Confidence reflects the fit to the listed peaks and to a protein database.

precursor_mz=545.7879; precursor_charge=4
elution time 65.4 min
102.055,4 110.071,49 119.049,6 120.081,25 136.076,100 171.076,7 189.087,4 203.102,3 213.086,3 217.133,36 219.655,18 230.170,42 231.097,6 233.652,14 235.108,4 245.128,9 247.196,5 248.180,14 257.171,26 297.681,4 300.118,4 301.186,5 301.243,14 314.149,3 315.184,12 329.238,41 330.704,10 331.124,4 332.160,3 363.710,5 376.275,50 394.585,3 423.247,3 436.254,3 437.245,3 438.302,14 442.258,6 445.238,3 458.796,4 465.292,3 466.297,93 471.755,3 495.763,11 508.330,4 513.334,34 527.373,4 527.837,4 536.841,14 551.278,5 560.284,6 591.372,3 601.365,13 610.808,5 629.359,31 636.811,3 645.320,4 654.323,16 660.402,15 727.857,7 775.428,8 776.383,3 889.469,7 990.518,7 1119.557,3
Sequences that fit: {"[TMT6plex]-VHYPFSTETNDFHK[TMT6plex]": "99%"}
PTMs: a TMT 6/10/11-plex tag on the N-terminus and a TMT 6/10/11-plex tag on K14
Chemical formula: C95[13C]8H148N22[15N]2O28
Calculated monoisotopic mass: 2179.1104 Da
Explained intensity: 87%
Backbone bonds with an ion: 13 of 13
Species: Plasmodium falciparum
Precursor neutral mass: 2179.122 Da
Fragment ions:
mz,ion
102.055,imm E
110.071,imm H
120.081,imm F
136.076,imm Y
171.076,internal ST-H2O
189.087,internal ST
203.102,internal TE-CO
213.086,internal TE-H2O
217.133,internal PF-CO
230.170,cleaved tag
231.097,internal TE
233.652,b2(2+)
235.108,internal FS
245.128,internal PF
257.171,y2(2+)
301.243,a1
314.149,internal PFS-H2O
315.184,b3(2+)
329.238,b1
330.704,y3(2+)
331.124,internal TND
332.160,internal PFS
363.710,b4(2+)
376.275,y1
437.245,b5(2+)
438.302,a2
445.238,y5(2+)
466.297,b2
471.755,b6-H2O(2+)
495.763,y6(2+)
513.334,y2
551.278,y7-H2O(2+)
560.284,y7(2+)
601.365,a3
610.808,y8(2+)
629.359,b3
645.320,y9-H2O(2+)
654.323,y9(2+)
660.402,y3
727.857,y10(2+)
775.428,y4
776.383,y11(2+)
889.469,y5
990.518,y6
1119.557,y7

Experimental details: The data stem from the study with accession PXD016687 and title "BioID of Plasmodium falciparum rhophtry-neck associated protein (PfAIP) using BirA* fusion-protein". This sample is of Plasmodium falciparum origin. The sample: material: schizont-infected erythrocytes; genotype: PfAIP-2xFKBP-GFP with mCherry-FRB-BirA* ligase; extract: streptavidin enrichment of biotinylated proteins; method: TMT labelling, nanoLC-MS/MS Q Exactive Plus, positive DDA; mixed samples: rapalog-treated and untreated. Enzyme used for proteolysis: trypsin.